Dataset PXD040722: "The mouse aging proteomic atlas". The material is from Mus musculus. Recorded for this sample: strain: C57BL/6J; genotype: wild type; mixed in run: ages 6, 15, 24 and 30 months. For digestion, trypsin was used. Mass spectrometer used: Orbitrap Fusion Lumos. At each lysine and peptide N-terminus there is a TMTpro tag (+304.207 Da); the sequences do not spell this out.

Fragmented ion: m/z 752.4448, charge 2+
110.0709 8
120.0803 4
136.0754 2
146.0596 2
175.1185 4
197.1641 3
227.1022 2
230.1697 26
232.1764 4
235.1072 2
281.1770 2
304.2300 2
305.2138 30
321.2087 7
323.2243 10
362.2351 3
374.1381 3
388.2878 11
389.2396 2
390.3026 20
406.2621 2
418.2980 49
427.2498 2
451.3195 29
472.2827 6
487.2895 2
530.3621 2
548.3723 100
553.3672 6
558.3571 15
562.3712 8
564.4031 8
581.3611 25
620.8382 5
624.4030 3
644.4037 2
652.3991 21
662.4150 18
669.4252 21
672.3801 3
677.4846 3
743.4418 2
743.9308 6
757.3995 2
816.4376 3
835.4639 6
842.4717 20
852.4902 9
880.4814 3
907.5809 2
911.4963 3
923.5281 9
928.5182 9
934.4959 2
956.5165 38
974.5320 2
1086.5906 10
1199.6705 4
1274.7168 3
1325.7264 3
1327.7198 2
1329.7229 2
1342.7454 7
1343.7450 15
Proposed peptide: LYAW(kyn)NPK
ID confidence: good, 90%
Mods: oxidation to kynurenine on W4 | Molecular formula: C59[13C]14H112N12[15N]4O17 | Error: +0.5 ppm | Explained intensity: 66% | Neutral mass: 1502.875 Da | Order not fixed by the main ion series: none
Labelled peaks: 548.37: y2, 418.30: b1, 956.52: b5, 305.21: tag ion, 451.32: y1, 581.36: b2, 652.40: b3, 842.47: b4, 390.30: a1, 662.42: y3, 1086.59: y6, 852.49: y4, 923.53: y5, 928.52: a5, 553.37: a2, 835.46: y4-NH3, 743.93: p-NH3²⁺, 624.40: a3, 743.44: p-H2O²⁺, 530.36: y2-H2O, 644.40: y3-H2O, 235.11: int. YA, 136.08: immonium Y